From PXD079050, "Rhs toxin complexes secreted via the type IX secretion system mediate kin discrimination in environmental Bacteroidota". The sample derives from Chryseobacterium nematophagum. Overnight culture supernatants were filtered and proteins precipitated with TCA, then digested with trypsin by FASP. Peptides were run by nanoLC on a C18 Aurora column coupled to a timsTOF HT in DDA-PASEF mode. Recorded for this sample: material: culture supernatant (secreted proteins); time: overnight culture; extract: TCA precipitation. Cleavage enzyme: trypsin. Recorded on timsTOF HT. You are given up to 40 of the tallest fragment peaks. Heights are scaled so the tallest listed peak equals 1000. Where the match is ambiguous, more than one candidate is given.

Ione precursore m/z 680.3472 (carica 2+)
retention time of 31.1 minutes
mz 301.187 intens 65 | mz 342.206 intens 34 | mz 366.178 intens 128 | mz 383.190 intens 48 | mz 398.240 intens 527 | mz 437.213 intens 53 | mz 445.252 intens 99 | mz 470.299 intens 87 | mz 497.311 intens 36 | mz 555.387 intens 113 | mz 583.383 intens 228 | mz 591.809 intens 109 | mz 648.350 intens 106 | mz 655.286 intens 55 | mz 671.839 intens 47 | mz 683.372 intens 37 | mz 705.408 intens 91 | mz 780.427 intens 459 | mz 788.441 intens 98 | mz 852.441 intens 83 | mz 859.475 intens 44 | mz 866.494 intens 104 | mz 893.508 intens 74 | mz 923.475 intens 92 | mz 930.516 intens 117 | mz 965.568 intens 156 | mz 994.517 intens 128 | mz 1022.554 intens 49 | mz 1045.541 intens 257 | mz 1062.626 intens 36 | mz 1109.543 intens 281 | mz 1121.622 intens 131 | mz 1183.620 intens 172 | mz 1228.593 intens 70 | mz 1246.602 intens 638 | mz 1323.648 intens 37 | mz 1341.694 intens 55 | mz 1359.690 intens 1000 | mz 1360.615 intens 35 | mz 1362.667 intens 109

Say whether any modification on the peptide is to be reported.
Yes, modified as follows: oxidation on M6.

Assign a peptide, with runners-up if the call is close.
1. IHDAAM[Oxidation]LFAQAR, probability 0.99

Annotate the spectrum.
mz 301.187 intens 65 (none) | mz 342.206 intens 34 (none) | mz 366.178 intens 128 (b3) | mz 383.190 intens 48 (none) | mz 398.240 intens 527 (none) | mz 437.213 intens 53 (b4) | mz 445.252 intens 99 (y4) | mz 470.299 intens 87 (none) | mz 497.311 intens 36 (none) | mz 555.387 intens 113 (none) | mz 583.383 intens 228 (none) | mz 591.809 intens 109 (none) | mz 648.350 intens 106 (precursor-CH4SO²⁺) | mz 655.286 intens 55 (b6) | mz 671.839 intens 47 (precursor-NH3²⁺) | mz 683.372 intens 37 (none) | mz 705.408 intens 91 (y6) | mz 780.427 intens 459 (none) | mz 788.441 intens 98 (y7-CH4SO) | mz 852.441 intens 83 (y7) | mz 859.475 intens 44 (y8-CH4SO) | mz 866.494 intens 104 (none) | mz 893.508 intens 74 (none) | mz 923.475 intens 92 (y8) | mz 930.516 intens 117 (y9-CH4SO) | mz 965.568 intens 156 (none) | mz 994.517 intens 128 (y9) | mz 1022.554 intens 49 (none) | mz 1045.541 intens 257 (y10-CH4SO) | mz 1062.626 intens 36 (none) | mz 1109.543 intens 281 (y10) | mz 1121.622 intens 131 (none) | mz 1183.620 intens 172 (none) | mz 1228.593 intens 70 (y11-H2O) | mz 1246.602 intens 638 (y11) | mz 1323.648 intens 37 (none) | mz 1341.694 intens 55 (none) | mz 1359.690 intens 1000 (precursor) | mz 1360.615 intens 35 (none) | mz 1362.667 intens 109 (none)

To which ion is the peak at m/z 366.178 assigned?
The peak at m/z 366.178 is assigned to b3, which represents the first 3 residues (IHD), charge 1+.

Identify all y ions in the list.
y4, y6, y7, y8, y9, y10 and y11.